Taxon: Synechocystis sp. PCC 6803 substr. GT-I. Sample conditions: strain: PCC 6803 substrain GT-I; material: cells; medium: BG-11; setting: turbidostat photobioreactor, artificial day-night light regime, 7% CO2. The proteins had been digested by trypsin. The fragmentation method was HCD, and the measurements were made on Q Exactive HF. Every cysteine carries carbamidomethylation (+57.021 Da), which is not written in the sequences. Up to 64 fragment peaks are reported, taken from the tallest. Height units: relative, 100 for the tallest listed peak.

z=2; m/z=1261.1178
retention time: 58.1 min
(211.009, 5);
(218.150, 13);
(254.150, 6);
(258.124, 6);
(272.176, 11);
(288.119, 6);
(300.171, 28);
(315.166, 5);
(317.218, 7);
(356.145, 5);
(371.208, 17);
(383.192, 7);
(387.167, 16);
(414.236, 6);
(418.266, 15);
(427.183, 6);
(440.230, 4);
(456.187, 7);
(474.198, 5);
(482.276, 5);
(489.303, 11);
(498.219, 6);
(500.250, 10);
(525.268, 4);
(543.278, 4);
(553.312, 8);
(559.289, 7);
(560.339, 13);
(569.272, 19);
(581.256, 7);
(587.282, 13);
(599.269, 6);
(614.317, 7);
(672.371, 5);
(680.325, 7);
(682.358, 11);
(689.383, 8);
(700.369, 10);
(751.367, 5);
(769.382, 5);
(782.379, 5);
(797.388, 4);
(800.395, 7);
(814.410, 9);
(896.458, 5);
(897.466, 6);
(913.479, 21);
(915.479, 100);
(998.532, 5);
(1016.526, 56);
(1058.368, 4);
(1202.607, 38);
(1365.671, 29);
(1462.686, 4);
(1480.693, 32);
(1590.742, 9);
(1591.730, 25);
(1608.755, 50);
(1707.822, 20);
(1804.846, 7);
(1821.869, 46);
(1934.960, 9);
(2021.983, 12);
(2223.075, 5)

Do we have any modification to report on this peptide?
Negative.

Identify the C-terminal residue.
Lysine, i.e. K.

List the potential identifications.
IWAESINVQDYWTPEEAATVAK (99%)

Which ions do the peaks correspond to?
y9 at 915.479; y10 at 1016.526; y14 at 1608.755; y16 at 1821.869; y11 at 1202.607; y13 at 1480.693; y12 at 1365.671; b2 at 300.171; y14-NH3 at 1591.730; b8 at 913.479; y15 at 1707.822; b5-H2O at 569.272; b3 at 371.208; int. WAE at 387.167; y4 at 418.266; y2 at 218.150; y6 at 560.339; b5 at 587.282; y18 at 2021.983; b6-H2O at 682.358; a2 at 272.176; y5 at 489.303; b4 at 500.250; b6 at 700.369; y17 at 1934.960; b7 at 814.410; y14-H2O at 1590.742; y7 at 689.383; y3 at 317.218; y16-NH3 at 1804.846; a5 at 559.289; int. WA at 258.124; int. PEEAA at 498.219; int. SINV at 414.236; y9-H2O at 897.466; int. PEEAAT at 599.269; int. AES at 288.119; int. PEEA at 427.183; int. WAES at 474.198; a6 at 672.371; int. PEE at 356.145; b8-NH3 at 896.458; int. SIN at 315.166; b7-NH3 at 797.388; y13-H2O at 1462.686

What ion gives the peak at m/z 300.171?
The peak at m/z 300.171 comes from b2, that is, the first 2 residues (IW), charge 1+.

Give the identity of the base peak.
m/z 915.479, ion y9, the last 9 residues (PEEAATVAK), charge 1+.

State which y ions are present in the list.
y2, y3, y4, y5, y6, y7, y9, y10, y11, y12, y13, y14, y15, y16, y17 and y18.